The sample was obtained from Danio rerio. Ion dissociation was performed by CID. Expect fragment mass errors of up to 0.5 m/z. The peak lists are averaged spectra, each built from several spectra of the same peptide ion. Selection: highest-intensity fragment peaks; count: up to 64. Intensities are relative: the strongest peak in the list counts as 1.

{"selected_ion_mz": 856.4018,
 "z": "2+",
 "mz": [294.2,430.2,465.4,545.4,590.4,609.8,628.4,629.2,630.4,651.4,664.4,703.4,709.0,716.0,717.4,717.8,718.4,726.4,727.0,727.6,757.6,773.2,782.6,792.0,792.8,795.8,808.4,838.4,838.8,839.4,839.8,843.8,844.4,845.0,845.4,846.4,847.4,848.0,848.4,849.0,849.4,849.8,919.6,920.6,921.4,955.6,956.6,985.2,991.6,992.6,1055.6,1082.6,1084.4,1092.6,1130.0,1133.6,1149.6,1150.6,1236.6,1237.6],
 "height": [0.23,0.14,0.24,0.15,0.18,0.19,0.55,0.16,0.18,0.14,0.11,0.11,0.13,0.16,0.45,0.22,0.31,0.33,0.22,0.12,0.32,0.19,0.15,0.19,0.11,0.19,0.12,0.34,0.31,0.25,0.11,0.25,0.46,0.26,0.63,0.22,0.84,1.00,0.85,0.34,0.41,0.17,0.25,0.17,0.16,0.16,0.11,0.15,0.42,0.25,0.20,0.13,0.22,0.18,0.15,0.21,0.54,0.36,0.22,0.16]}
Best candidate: IFSQSGTFSEYGNFK (prob. 0.99)
Modifications: none
Formula: C79H110N18O25
Monoisotopic mass: 1710.7890 Da
Order not shown by the fragments: I1-F2, S3-Q4, G12-N13, F14-K15
Interpreted peaks: [(294.2, "y2"), (465.4, "y4"), (545.4, "b5-H2O"), (628.4, "y5"), (703.4, "b7-H2O"), (726.4, "y13²⁺"), (757.6, "y6"), (844.4, "y7"), (847.4, "precursor-H2O²⁺"), (955.6, "b9"), (956.6, "b9 M+1"), (991.6, "y8"), (992.6, "y8 M+1"), (1084.4, "b10"), (1092.6, "y9"), (1149.6, "y10"), (1150.6, "y10 M+1"), (1236.6, "y11"), (1237.6, "y11 M+1")]